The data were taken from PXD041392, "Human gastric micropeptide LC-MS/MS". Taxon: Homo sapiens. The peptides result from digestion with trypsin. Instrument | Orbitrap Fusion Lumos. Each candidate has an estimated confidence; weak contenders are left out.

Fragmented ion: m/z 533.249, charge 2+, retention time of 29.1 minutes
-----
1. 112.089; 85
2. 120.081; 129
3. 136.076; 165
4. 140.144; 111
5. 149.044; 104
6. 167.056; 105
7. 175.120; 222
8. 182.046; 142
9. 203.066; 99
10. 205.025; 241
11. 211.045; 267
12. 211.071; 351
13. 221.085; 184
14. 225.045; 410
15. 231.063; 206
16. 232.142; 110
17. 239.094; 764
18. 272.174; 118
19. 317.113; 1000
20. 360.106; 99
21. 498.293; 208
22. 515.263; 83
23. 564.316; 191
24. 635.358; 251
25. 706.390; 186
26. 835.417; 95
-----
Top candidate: DDEAAFLER
P(correct): 0.99
Also possible: none
Elemental formula: C45H68N12O18
Share of listed intensity explained: 25%
Termini: one end was not made by the enzyme
Order not fixed by the main ion series: F6-E8
Ion assignments:
-----
1. 112.089; 85 [R-NH3 immonium]
2. 120.081; 129 [F immonium]
3. 136.076; 165 [?]
4. 140.144; 111 [?]
5. 149.044; 104 [?]
6. 167.056; 105 [?]
7. 175.120; 222 [y1]
8. 182.046; 142 [?]
9. 203.066; 99 [a2]
10. 205.025; 241 [?]
11. 211.045; 267 [?]
12. 211.071; 351 [?]
13. 221.085; 184 [?]
14. 225.045; 410 [?]
15. 231.063; 206 [b2]
16. 232.142; 110 [?]
17. 239.094; 764 [?]
18. 272.174; 118 [?]
19. 317.113; 1000 [?]
20. 360.106; 99 [b3]
21. 498.293; 208 [?]
22. 515.263; 83 [?]
23. 564.316; 191 [y4]
24. 635.358; 251 [y5]
25. 706.390; 186 [y6]
26. 835.417; 95 [?]
-----